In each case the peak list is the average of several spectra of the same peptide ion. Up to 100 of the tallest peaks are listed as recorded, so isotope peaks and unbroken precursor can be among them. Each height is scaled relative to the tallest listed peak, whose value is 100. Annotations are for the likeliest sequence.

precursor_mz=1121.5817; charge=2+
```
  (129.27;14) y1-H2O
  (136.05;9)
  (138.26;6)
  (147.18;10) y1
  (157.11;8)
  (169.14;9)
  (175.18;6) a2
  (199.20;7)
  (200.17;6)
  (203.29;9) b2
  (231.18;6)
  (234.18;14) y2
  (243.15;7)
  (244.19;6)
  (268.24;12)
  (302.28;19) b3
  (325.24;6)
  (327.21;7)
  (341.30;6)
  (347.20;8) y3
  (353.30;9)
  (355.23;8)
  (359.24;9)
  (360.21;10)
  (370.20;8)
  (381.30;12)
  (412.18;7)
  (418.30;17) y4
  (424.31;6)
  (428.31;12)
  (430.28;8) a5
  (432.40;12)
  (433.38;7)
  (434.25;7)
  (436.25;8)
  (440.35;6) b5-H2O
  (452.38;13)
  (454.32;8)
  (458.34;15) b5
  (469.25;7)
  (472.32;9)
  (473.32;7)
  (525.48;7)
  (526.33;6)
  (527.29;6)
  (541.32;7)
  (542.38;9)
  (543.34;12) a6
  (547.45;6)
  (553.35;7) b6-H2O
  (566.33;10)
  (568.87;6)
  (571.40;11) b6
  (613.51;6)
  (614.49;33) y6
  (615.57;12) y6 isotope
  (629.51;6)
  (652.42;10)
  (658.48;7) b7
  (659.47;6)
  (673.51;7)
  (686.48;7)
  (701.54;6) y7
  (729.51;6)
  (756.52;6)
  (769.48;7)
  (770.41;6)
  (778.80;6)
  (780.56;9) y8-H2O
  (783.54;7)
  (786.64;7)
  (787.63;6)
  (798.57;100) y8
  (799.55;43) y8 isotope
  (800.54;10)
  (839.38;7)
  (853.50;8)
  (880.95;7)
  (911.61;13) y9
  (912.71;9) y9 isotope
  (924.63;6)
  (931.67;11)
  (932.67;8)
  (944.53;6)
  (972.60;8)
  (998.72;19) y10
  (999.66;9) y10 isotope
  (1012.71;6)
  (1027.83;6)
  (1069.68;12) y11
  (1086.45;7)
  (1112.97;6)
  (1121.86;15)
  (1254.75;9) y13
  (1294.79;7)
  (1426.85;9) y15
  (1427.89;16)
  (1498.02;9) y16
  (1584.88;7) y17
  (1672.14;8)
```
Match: SDVVGLSSAGDANASIPSPVAISK
Certainty: 0.98
Modifications: none | Elemental formula: C95H160N26O36 | Theoretical neutral mass: 2241.1489 Da | Matched intensity: 46% | Residues the ladder does not order: S1-D2, V4-G5, G10-D11, A12-N13, P19-V20

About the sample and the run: Taxon: Zea mays. Precursor fragmentation: HCD. The fragment scans are low resolution (about ±0.5 m/z).